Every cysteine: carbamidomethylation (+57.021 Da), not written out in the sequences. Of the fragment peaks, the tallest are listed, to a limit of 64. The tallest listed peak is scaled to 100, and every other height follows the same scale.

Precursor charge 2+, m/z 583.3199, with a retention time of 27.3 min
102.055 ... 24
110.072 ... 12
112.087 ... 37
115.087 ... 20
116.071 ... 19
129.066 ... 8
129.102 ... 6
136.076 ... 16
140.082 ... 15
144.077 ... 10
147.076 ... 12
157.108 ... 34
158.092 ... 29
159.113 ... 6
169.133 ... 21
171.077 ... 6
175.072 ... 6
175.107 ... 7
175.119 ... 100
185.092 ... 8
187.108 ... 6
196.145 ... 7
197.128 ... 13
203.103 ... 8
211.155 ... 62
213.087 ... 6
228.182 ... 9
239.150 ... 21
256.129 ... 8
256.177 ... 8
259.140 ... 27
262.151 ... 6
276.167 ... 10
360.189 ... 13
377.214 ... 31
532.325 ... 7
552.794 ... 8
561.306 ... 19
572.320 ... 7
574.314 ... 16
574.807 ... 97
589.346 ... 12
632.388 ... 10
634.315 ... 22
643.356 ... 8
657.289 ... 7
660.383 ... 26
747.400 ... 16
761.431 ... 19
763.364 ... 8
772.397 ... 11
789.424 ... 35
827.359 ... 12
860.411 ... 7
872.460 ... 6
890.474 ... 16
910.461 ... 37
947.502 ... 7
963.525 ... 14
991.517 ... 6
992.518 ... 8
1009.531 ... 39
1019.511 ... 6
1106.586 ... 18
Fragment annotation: 175.12 is y1; 276.17 is y2; 377.21 is y3; 634.32 is y6; 747.40 is y7; 910.46 is y8; 1009.53 is y9; 256.18 is b2; 532.33 is b4; 589.35 is b5; 660.38 is b6; 789.42 is b7; 890.47 is b8; 991.52 is b9; 157.11 is y1-H2O; 158.09 is y1-NH3; 259.14 is y2-NH3; 360.19 is y3-NH3; 239.15 is b2-NH3; 572.32 is b5-NH3; 643.36 is b6-NH3; 772.40 is b7-NH3; 872.46 is b8-H2O; 228.18 is a2; 632.39 is a6; 761.43 is a7; 963.53 is a9; 574.31 is p-H2O++; 574.81 is p-NH3++; 129.07 is internal-GA; 175.11 is internal-TT-CO; 185.09 is internal-TT-H2O; 203.10 is internal-TT; 102.06 is imm(E); 112.09 is imm(R-NH3); 136.08 is imm(Y)
Assignment: RVYLGAETTR (confidence 99%)
Modifications: none | Elemental formula: C50H84N16O16 | Monoisotopic mass: 1164.6251 Da | Mass error: +0.1 ppm | Share of listed intensity explained: 70% | Bond coverage: 9 of 9 | Protein's organism: Synechococcus elongatus | Measured neutral mass: 1164.625 Da | Order taken from the database: none

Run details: This sample is of Synechococcus elongatus PCC 7942 = FACHB-805 origin. Isolated thylakoid membranes digested in-solution with trypsin (Rapigest, ammonium bicarbonate), C18 StageTip desalting; nanoLC-MS/MS on a Q Exactive in data-dependent top-10 mode; label-free quantification in Progenesis QI. The sample: strain: PCC 7942; material: isolated thylakoid membranes; genotype: wild type; medium: BG11; treatment: growth light (40 µmol photons m-2 s-1); time: 14 days. Cleaved with trypsin. Data were collected on Q Exactive.